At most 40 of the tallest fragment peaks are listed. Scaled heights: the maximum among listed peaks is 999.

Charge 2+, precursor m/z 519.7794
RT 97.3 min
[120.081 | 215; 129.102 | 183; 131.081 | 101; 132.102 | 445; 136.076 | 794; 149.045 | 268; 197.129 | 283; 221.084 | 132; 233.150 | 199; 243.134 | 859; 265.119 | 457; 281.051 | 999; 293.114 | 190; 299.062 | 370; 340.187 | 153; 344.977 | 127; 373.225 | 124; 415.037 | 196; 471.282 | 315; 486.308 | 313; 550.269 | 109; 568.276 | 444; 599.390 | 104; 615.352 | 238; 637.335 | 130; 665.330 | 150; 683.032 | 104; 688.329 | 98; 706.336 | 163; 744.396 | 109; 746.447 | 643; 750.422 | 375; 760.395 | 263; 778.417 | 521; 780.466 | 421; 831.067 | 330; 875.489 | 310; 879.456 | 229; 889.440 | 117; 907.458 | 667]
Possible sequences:
1. YEKFPLEL [99%]
Modified residues: none
Chemical formula: C51H75N9O14
Calculated monoisotopic mass: 1037.5433 Da
Error: +0.9 ppm
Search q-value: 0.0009
Neutral mass: 1037.544 Da
Residues the ladder does not order: K3-F4
Labelled peaks:
imm F	120.08
y1	132.10
imm Y	136.08
y2-H2O	243.13
a2	265.12
b2	293.11
PLE internal	340.19
KFP internal	373.23
y4	471.28
KFPL internal	486.31
b4-H2O	550.27
b4	568.28
a5	637.34
b5	665.33
y6	746.45
a6	750.42
b6	778.42
y7	875.49
b7-H2O	889.44
b7	907.46

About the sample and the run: Material from Homo sapiens was analysed. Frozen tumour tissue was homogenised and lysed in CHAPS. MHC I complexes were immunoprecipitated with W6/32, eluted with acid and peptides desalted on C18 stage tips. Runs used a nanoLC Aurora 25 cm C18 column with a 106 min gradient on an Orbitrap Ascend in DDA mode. Recorded for this sample: material: primary tumor tissue (colon); clinical group: colorectal adenocarcinoma; extract: HLA class I peptides (W6/32 immunoprecipitation). Note that the peptides were measured with no protease digestion. Acquisition was done on Orbitrap Ascend.